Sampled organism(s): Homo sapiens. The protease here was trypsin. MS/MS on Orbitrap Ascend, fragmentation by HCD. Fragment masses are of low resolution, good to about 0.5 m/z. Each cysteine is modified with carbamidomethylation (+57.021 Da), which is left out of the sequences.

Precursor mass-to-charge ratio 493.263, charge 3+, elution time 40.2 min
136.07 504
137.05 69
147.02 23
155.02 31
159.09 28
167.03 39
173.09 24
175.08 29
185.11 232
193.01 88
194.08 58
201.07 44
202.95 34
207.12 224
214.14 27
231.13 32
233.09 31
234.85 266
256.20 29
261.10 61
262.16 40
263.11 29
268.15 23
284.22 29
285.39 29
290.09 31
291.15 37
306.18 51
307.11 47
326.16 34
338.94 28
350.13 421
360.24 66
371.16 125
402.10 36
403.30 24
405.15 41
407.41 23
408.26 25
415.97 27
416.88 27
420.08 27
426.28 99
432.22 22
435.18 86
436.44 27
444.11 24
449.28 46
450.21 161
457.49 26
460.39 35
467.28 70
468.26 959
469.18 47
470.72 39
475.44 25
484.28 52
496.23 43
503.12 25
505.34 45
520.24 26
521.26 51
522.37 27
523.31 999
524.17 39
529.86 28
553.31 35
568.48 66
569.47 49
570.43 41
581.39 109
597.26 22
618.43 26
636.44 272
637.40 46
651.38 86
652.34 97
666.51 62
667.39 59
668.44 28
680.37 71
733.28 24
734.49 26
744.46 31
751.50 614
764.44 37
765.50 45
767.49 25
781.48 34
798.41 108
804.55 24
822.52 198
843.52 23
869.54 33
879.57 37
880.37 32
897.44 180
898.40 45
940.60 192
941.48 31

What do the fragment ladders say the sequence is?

The precursor at m/z 493.263, charge 3+, has a neutral mass of 1476.767 Da.

Here is the y series, read from the C-terminus and starting from water plus a proton (19.018):
y? 185.11: +166.09 = a gap that this step does not resolve
y? 284.22: +99.11 = V
y? 371.16: +86.94 = S
y? 468.26: +97.10 = P
y? 581.39: +113.13 = L/I
y? 680.37: +98.98 = V
y? 843.52: +163.15 = Y
y? 940.60: +97.08 = P
Interval from the last y ion to the full peptide (MH+): 537.17 = a gap that this step does not resolve

The b series is read from the N-terminus and starts from a proton (1.007):
b2 231.13: +230.12 = maybe D + D, or E + T, or M + V; order not shown
b4 402.10: +170.97 = maybe G + N; order not shown
b? 798.41: +396.31 = a gap that this step does not resolve
b? 897.44: +99.03 = V

From b 402.10, y 940.60 and the neutral mass: 136.08 = a gap that this step does not resolve

Result: (230.12 Da)(170.97 Da)(136.08 Da)PYVLPSV(166.09 Da), incomplete where a mass is shown. I and L are not distinguished.

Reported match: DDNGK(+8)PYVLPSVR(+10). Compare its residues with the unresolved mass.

DD weighs 230.054, for the gap of 230.12.
NG weighs 171.064, for the gap of 170.97.
K(+8) weighs 136.109, for the gap of 136.08.
R(+10) weighs 166.109, for the gap of 166.09.
Peptide mass: 1476.769 Da (calculated).

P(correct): 99%
Ion assignments:
y1+: 185.11
y2+: 284.22
y3+: 371.16
y4+: 468.26
y4++: 234.85
y5+: 581.39
y6+: 680.37
y7+: 843.52
y8+: 940.60
b2+: 231.13
b4+: 402.10
b7+: 798.41
b8+: 897.44
y4-H2O+: 450.21
b5-H2O+: 520.24
Y immonium: 136.07
y4+ isotope: 469.18
b8+ isotope: 898.40
y8+ isotope: 941.48